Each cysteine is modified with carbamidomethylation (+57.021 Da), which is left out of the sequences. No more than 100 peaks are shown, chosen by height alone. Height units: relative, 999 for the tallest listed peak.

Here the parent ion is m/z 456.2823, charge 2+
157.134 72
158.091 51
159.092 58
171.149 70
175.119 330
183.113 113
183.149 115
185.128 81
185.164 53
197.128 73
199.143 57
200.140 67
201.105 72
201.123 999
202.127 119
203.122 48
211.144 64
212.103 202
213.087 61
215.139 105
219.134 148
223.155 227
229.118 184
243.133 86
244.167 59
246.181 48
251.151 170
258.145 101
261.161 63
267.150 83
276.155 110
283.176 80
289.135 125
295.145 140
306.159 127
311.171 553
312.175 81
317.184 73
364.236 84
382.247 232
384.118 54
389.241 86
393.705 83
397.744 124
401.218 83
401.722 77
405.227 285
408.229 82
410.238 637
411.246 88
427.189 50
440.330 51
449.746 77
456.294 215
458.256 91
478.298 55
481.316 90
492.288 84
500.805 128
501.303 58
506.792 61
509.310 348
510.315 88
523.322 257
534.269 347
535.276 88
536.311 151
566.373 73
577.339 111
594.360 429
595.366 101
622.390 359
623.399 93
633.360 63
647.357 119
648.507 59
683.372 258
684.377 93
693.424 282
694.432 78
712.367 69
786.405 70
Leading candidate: VPNVVIALS
ID confidence: almost certain
Matched intensity: 45% | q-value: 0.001 | Observed mass: 910.550 Da | Termini: one end was not made by the enzyme | Order not fixed by the main ion series: V1-P2, L8-S9
Explained peaks:
y2	219.134
b2	197.128
b3	311.171
b4	410.238
b5	509.310
b6	622.390
b7	693.424
y2-H2O	201.123
b5-NH3	492.288
a3	283.176
a4	382.247
a5	481.316
internal PNVVI	523.322
internal PNVVIA	594.360
y2-H2O 13C	202.127
b3 13C	312.175
b4 13C	411.246
b5 13C	510.315
internal PNVVIA 13C	595.366
b6 13C	623.399
b7 13C	694.432

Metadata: The sample was sourced from Aquifex aeolicus. The protease used was trypsin. Spectra were recorded on Q Exactive using HCD fragmentation.